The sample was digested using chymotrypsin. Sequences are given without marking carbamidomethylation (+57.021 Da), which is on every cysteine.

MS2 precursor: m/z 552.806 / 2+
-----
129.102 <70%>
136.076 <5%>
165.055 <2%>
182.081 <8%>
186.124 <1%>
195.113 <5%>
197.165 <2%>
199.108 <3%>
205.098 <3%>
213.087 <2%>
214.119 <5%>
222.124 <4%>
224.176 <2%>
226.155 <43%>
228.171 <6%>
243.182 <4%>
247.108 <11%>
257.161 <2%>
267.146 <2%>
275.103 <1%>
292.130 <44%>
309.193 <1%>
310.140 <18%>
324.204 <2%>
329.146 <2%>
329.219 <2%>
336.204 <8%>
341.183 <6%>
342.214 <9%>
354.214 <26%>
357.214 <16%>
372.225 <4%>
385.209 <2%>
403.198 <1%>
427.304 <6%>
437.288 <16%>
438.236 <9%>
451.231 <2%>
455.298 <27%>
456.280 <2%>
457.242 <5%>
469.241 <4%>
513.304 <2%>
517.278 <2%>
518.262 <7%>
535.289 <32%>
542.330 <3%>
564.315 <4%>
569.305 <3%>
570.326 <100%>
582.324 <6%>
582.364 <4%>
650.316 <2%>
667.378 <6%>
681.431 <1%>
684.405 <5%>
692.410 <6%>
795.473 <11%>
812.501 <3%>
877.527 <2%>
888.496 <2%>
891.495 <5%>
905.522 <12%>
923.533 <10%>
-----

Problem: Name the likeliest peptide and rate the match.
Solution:
#1 GGVKIDPKQY (0.99)

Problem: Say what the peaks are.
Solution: imm(Y) 136.076; y(1) 182.081; a(3) 186.124; internal-DP 213.087; b(3) 214.119; internal-PK 226.155; internal-VK 228.171; internal-KQ 257.161; y(2)-H2O 292.130; y(2) 310.140; b(4)-H2O 324.204; internal-DPK 341.183; b(4) 342.214; internal-PKQ 354.214; internal-KID 357.214; a(5) 427.304; b(5)-H2O 437.288; y(3) 438.236; b(5) 455.298; internal-VKID 456.280; internal-DPKQ 469.241; y(4)-H2O 517.278; y(4)-NH3 518.262; y(4) 535.289; a(6) 542.330; b(6) 570.326; y(5) 650.316; b(7) 667.378; b(8) 795.473; y(7) 891.495; b(9)-H2O 905.522; b(9) 923.533

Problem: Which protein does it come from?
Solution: Glutamate dehydrogenase (gdh-1, Q23621), residues 162 to 171.

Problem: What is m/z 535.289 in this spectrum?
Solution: The identity of the m/z 535.289 peak is y(4): the last 4 residues (PKQY), charge 1+.

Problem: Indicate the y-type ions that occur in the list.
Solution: y1, y2, y3, y4, y5 and y7.

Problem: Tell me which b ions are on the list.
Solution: b3, b4, b5, b6, b7, b8 and b9.